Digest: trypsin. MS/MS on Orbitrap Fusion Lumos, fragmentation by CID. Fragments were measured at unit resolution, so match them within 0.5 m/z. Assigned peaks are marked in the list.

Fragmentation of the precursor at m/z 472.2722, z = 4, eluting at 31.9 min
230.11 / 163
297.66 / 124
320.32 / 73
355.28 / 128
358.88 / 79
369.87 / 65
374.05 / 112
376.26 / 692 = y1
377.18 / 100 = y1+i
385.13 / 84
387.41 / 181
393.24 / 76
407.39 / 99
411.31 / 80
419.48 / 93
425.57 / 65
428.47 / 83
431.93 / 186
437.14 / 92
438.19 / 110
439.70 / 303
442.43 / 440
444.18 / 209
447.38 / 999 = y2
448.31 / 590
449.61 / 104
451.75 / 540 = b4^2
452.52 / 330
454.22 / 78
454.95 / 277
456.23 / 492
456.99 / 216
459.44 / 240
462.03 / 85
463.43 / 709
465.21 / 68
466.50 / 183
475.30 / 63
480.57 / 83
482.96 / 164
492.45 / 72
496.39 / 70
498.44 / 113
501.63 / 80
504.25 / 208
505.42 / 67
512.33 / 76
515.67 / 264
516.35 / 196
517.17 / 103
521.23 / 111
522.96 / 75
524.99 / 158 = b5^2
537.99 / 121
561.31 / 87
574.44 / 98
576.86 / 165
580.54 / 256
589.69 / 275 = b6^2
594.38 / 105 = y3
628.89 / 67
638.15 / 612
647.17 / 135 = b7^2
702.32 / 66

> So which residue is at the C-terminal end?
The residue is lysine (K).

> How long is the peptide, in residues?
10 amino acid residues.

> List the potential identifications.
1. EK[TMT6plex]GK[TMT6plex]FEDM[Oxidation]AK[TMT6plex] (98%)